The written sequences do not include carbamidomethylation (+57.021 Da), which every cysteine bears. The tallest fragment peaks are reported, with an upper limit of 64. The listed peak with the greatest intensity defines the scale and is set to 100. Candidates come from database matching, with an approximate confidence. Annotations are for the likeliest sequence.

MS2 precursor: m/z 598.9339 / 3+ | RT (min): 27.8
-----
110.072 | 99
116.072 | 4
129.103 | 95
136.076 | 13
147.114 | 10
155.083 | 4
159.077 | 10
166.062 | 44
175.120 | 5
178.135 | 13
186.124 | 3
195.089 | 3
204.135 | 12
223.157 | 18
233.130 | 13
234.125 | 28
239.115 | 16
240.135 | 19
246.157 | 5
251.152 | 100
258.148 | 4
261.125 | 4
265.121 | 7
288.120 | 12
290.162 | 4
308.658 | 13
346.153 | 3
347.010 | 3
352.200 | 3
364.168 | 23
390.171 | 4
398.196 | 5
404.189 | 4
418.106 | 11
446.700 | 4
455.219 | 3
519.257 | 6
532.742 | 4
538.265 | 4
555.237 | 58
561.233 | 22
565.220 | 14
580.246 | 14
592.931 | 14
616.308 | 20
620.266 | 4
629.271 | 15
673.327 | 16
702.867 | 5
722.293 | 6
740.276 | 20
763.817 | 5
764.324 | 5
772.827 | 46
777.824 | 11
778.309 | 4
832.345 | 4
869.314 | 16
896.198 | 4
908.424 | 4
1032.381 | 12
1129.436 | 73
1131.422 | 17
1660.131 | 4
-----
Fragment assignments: y1 +K 147.11 | y2 +G 204.14 | y3 +C 364.17 | y5 +SE 580.25 | y6 +C 740.28 | y7 +E 869.31 | y8 +Y 1032.38 | y9 +P 1129.44 | y9²⁺ 565.22 | y10²⁺ +K 629.27 | y13²⁺ +TGE 772.83 | b2 +IH 251.15 | b3 +T 352.20 | b5 +GE 538.27 | y1-H2O 129.10 | y2-H2O 186.12 | y3-H2O 346.15 | y10-H2O²⁺ 620.27 | y13-H2O²⁺ 763.82 | y14-H2O²⁺ 832.35 | b9-H2O²⁺ 519.26 | a2 223.16 | precursor-H2O³⁺ 592.93 | internal TG 159.08 | internal PY-CO 233.13 | internal HT 239.12 | internal EK-H2O 240.14 | internal EK 258.15 | internal PY 261.13 | internal TGE 288.12 | internal PYE 390.17 | Imm-H 110.07 | Imm-Y 136.08 | y13-H2O²⁺ 13C 764.32
Proposed peptides:
1) IHTGEKPYECSECGK [highly likely]
Monoisotopic mass: 1793.7713 Da | Error: +4.8 ppm | Matched intensity: 68% | Cleavages seen: 11 of 14 | Order not shown by the fragments: I1-H2, G4-E5, S11-E12

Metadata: The sample was taken from Homo sapiens. Sample details: material: cell line. Protease: trypsin. Frag. method: HCD.